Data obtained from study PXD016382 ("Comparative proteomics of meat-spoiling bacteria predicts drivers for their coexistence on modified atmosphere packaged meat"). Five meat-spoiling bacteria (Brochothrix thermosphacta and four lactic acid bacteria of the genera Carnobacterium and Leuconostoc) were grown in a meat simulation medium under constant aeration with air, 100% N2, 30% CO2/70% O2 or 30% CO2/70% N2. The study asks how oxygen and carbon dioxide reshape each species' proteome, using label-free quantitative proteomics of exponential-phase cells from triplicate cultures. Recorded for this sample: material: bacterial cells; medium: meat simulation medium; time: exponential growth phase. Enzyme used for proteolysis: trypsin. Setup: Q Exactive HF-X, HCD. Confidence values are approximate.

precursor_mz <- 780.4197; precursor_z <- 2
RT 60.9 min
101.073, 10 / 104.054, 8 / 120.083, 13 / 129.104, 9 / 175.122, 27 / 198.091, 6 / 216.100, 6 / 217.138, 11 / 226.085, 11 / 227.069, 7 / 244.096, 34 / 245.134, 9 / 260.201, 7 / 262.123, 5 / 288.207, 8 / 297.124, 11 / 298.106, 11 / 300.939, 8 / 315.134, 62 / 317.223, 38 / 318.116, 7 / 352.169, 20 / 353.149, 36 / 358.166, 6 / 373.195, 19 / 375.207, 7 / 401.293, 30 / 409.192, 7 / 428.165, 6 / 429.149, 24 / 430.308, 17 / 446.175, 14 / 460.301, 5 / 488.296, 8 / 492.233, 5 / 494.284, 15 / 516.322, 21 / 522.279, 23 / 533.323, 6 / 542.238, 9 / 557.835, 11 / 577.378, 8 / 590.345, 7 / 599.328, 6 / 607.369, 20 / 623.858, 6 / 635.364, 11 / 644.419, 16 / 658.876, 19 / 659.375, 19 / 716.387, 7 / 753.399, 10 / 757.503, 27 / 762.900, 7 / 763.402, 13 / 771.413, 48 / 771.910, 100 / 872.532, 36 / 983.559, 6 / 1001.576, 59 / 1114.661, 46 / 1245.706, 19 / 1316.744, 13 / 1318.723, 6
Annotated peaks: 101.073: a1 | 104.054: imm(M) | 175.122: y1 | 216.100: a2 | 217.138: int. ML-CO | 226.085: b2-H2O | 227.069: b2-NH3 | 244.096: b2 | 245.134: int. ML | 288.207: y2 | 297.124: b3-H2O | 298.106: b3-NH3 | 315.134: b3 | 318.116: int. DAM | 358.166: int. LED | 401.293: y3 | 428.165: b4-H2O | 429.149: b4-NH3 | 446.175: b4 | 516.322: y4 | 542.238: b5-NH3 | 557.835: y9^2+ | 644.419: y5 | 658.876: y11^2+ | 659.375: y11^2+ iso1 | 716.387: y12^2+ | 757.503: y6 | 771.413: prec-H2O^2+ | 771.910: prec-NH3^2+ | 872.532: y7 | 983.559: y8-H2O | 1001.576: y8 | 1114.661: y9 | 1245.706: y10 | 1316.744: y11
Best match: QDAMLEDLKDLLR (prob. 0.99)
PTMs: none | Formula: C66H114N18O23S | Intensity explained: 68%